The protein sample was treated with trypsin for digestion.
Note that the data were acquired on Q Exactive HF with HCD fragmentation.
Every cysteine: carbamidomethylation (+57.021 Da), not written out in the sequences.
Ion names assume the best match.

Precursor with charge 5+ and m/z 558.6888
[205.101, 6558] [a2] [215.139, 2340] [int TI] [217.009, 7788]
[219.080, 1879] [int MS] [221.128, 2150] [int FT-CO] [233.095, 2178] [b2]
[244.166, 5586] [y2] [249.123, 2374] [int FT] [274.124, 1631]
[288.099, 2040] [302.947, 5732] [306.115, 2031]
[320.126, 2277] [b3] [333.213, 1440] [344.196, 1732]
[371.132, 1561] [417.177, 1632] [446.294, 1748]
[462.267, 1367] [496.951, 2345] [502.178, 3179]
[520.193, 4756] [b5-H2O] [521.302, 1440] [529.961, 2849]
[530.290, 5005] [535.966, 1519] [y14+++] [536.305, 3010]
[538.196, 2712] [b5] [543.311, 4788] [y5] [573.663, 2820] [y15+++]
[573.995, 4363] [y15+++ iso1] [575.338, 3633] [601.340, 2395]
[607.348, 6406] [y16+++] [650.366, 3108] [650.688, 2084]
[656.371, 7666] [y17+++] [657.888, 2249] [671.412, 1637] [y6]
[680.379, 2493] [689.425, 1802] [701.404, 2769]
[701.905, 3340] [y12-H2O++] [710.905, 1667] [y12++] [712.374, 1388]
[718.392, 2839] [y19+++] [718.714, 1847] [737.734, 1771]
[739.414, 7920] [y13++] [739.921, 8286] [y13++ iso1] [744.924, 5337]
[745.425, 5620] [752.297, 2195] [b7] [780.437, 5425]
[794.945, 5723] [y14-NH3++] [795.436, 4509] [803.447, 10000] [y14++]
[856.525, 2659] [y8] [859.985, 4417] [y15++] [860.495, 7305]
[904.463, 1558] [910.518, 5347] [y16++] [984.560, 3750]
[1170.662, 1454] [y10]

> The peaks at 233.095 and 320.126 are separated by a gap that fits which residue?
The residue matching the gap of 87.031 is serine (S), residue mass 87.032.

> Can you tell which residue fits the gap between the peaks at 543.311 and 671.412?
The difference is 128.101, which corresponds to lysine (K), residue mass 128.095.

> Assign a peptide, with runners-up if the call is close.
TMSMSVDAFTIQGHLWQGKKPTTPK
Match confidence: confident, 99%
Competing matches: none close